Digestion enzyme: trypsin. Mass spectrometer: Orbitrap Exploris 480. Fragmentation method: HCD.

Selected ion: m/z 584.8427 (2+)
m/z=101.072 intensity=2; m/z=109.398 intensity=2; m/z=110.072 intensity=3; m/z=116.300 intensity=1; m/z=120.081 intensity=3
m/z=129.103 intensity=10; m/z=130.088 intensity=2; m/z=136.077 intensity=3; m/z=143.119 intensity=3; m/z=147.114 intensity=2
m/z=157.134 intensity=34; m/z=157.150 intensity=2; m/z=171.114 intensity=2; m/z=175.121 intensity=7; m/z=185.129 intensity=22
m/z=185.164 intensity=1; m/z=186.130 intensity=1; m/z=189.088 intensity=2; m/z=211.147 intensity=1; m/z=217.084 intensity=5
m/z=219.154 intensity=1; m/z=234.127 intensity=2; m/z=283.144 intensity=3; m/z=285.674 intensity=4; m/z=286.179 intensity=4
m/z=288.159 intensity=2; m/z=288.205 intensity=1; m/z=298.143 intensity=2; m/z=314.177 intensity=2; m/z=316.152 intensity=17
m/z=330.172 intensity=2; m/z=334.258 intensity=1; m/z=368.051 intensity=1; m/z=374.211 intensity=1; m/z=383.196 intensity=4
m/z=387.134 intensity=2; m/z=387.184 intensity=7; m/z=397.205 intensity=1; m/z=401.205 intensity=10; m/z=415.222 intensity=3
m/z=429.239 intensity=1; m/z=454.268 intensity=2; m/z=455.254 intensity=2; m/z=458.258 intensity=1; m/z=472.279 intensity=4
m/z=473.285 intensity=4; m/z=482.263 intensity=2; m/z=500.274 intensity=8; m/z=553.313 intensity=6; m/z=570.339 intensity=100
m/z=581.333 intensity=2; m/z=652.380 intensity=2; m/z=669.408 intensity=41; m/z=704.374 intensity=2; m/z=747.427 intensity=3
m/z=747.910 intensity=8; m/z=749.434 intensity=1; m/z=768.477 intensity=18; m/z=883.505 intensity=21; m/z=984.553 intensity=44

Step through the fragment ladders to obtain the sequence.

The precursor has m/z 584.8427 and charge 2+, which gives a neutral mass of 1167.671 Da.

The y ladder begins at 19.018 (water plus a proton) and is read from the C-terminus:
y1 175.121: +156.103 = R
y2 288.205: +113.084 = L/I
y4 473.285: +185.080 = a gap, perhaps A + N, or G + Q
y5 570.339: +97.054 = P
y6 669.408: +99.069 = V
y7 768.477: +99.069 = V
y8 883.505: +115.028 = D
y9 984.553: +101.048 = T
Remainder from the last y ion to MH+: 184.13 = a gap, perhaps A + L/I

b ions read from the N-terminal end; the starting point is a proton (1.007):
b2 185.129: +184.122 = a gap, perhaps A + L/I
b3 286.179: +101.050 = T
b4 401.205: +115.026 = D
b5 500.274: +99.069 = V

Combined: [184.122 Da]TDVVP[185.080 Da]LR. These steps give only the mass of each gap. Any L could be I.

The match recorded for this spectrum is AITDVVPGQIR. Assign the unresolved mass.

- AI: calculated 184.121, observed 184.122
- GQ: calculated 185.080, observed 185.080
Calculated mass 1167.661 Da; observed 1167.671 Da.

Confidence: secure, 99%
Explained peaks:
- y1, 175.121
- y2, 288.205
- y4, 473.285
- y5, 570.339
- y5 2+, 285.674
- y6, 669.408
- y7, 768.477
- y8, 883.505
- y9, 984.553
- b2, 185.129
- b3, 286.179
- b4, 401.205
- b5, 500.274
- y5-NH3, 553.313
- y6-NH3, 652.380
- b4-H2O, 383.196
- b5-H2O, 482.263
- b6-H2O, 581.333
- a2, 157.134
- a5, 472.279
- internal-TD-CO, 189.088
- internal-TD, 217.084
- internal-PGQ, 283.144
- internal-TDV-H2O, 298.143
- internal-TDV, 316.152
- internal-TDVV, 415.222
- internal-ITDV, 429.239
- Q immonium, 101.072
- b2 13C, 186.130